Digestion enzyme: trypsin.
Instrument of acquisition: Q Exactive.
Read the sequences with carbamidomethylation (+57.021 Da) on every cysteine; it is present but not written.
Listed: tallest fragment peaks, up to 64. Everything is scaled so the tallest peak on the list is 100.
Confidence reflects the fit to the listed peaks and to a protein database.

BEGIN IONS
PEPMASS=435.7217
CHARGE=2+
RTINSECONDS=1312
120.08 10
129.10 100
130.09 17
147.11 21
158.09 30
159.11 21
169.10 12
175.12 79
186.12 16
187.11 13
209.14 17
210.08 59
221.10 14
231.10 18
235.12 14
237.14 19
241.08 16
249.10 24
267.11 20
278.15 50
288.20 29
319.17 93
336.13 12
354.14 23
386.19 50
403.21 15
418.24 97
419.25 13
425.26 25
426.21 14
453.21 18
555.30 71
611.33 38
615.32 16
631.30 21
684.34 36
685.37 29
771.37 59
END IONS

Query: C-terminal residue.
Residue: arginine (R).

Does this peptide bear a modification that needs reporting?
The answer is no.

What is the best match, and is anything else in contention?
VSEHVGSR - highly likely

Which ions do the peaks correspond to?
418.24 [y4]; 319.17 [y3]; 175.12 [y1]; 555.30 [y5]; 771.37 [y7]; 278.15 [y5²⁺]; 386.19 [y7²⁺]; 684.34 [y6]; 158.09 [y1-NH3]; 249.10 [int. EH-H2O]; 354.14 [int. SEH]; 159.11 [a2]; 267.11 [int. EH]; 237.14 [int. HV]; 453.21 [b4]; 209.14 [int. HV-CO]; 187.11 [b2]; 336.13 [int. SEH-H2O]; 169.10 [b2-H2O]

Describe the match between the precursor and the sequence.
Theoretical m/z 435.7250; mass error -7.7 ppm.

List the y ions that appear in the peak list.
y1, y3, y4, y5, y6 and y7.

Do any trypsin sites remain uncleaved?
No site was missed.

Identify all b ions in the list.
b2 and b4.